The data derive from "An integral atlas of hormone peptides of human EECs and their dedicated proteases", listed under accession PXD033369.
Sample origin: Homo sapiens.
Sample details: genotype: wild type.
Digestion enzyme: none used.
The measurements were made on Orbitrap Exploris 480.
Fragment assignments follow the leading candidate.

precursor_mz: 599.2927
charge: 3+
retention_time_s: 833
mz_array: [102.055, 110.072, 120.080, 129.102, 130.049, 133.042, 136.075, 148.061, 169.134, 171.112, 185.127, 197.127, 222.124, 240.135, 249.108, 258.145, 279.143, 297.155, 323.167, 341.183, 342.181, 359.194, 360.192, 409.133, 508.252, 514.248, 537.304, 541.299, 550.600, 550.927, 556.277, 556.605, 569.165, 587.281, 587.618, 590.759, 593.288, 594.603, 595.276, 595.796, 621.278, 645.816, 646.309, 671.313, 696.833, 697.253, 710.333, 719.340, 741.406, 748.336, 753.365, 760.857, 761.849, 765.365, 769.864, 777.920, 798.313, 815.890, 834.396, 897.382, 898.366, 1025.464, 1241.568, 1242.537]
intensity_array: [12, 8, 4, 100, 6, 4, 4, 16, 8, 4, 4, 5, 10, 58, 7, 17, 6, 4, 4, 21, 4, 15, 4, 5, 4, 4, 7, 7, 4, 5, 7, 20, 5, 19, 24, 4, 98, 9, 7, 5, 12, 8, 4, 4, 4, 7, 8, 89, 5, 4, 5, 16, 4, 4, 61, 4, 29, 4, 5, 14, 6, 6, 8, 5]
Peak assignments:
m/z 148.061: y1
m/z 249.108: y2
m/z 569.165: y4
m/z 798.313: y6
m/z 897.382: y7
m/z 621.278: y10 2+
m/z 719.340: y12 2+
m/z 769.864: y13 2+
m/z 556.277: y14 3+
m/z 258.145: b2
m/z 359.194: b3
m/z 130.049: y1-H2O
m/z 710.333: y12-H2O 2+
m/z 760.857: y13-H2O 2+
m/z 240.135: b2-H2O
m/z 341.183: b3-H2O
m/z 537.304: b5-H2O
m/z 541.299: b10-H2O 2+
m/z 102.055: a1
m/z 593.288: parent-H2O 3+
m/z 169.134: internal-PV-CO
m/z 197.127: internal-PV
m/z 133.042: immonium C(cam)
Peptide call: EKTPVSEKVTKC[+57.0215]C[+57.0215]TE - 99%
Chemical formula: C73H126N20O28S2; Theoretical neutral mass: 1794.8492 Da; Precursor mass error: +3.9 ppm; Matched intensity: 59%; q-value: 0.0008; Protein match: Albumin (ALB, P02769); Order not fixed by the main ion series: P4-V5, S6-K8, T10-K11